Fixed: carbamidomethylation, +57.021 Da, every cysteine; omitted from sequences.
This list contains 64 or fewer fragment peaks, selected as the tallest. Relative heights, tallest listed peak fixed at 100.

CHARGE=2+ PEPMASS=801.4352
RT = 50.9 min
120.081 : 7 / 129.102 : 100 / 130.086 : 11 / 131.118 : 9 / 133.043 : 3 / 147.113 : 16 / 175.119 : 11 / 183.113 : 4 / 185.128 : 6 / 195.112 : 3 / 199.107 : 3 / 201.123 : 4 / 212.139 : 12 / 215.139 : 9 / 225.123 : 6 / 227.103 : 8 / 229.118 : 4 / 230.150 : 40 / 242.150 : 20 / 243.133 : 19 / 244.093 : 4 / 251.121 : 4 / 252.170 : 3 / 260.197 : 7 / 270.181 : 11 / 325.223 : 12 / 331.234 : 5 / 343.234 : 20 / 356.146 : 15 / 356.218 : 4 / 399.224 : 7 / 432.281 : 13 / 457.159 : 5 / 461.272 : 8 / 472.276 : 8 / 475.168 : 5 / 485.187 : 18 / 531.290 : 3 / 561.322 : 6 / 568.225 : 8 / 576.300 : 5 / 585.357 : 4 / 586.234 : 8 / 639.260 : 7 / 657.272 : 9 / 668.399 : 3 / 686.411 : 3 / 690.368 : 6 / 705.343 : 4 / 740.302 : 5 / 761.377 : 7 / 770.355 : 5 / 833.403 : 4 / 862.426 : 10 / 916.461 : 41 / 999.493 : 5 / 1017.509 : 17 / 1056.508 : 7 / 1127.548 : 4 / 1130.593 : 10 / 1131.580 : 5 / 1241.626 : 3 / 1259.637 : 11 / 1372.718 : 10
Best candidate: TKIELTPEEETALK
How sure: 99%
Could also be: nothing close
Theoretical neutral mass: 1600.8560 Da
Precursor mass error: -0.1 ppm
Intensity explained: 72%
Observed mass: 1600.856 Da
Peak annotations:
120.081 : 7 ? / 129.102 : 100 y1-H2O / 130.086 : 11 y1-NH3 / 131.118 : 9 ? / 133.043 : 3 ? / 147.113 : 16 y1 / 175.119 : 11 ? / 183.113 : 4 ? / 185.128 : 6 internal-AL / 195.112 : 3 ? / 199.107 : 3 internal-TP / 201.123 : 4 ? / 212.139 : 12 b2-H2O / 215.139 : 9 internal-LT / 225.123 : 6 internal-IE-H2O / 227.103 : 8 internal-PE / 229.118 : 4 ? / 230.150 : 40 b2 / 242.150 : 20 ? / 243.133 : 19 internal-IE / 244.093 : 4 ? / 251.121 : 4 ? / 252.170 : 3 ? / 260.197 : 7 y2 / 270.181 : 11 ? / 325.223 : 12 b3-H2O / 331.234 : 5 y3 / 343.234 : 20 b3 / 356.146 : 15 internal-PEE / 356.218 : 4 internal-IEL / 399.224 : 7 ? / 432.281 : 13 y4 / 457.159 : 5 ? / 461.272 : 8 ? / 472.276 : 8 b4 / 475.168 : 5 ? / 485.187 : 18 internal-PEEE / 531.290 : 3 ? / 561.322 : 6 y5 / 568.225 : 8 ? / 576.300 : 5 ? / 585.357 : 4 b5 / 586.234 : 8 internal-PEEET / 639.260 : 7 ? / 657.272 : 9 internal-PEEETA / 668.399 : 3 b6-H2O / 686.411 : 3 b6 / 690.368 : 6 y6 / 705.343 : 4 ? / 740.302 : 5 ? / 761.377 : 7 ? / 770.355 : 5 ? / 833.403 : 4 ? / 862.426 : 10 ? / 916.461 : 41 y8 / 999.493 : 5 y9-H2O / 1017.509 : 17 y9 / 1056.508 : 7 ? / 1127.548 : 4 ? / 1130.593 : 10 y10 / 1131.580 : 5 ? / 1241.626 : 3 y11-H2O / 1259.637 : 11 y11 / 1372.718 : 10 y12

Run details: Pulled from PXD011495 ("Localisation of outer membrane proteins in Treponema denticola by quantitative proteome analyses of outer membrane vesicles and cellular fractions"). Sampled organism(s): Treponema denticola ATCC 35405. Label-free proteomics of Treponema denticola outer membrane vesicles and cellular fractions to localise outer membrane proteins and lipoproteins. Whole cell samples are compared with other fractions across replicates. Experimental condition: strain: ATCC 35405. The proteins had been digested by trypsin. Mass spectrometer used: Q Exactive.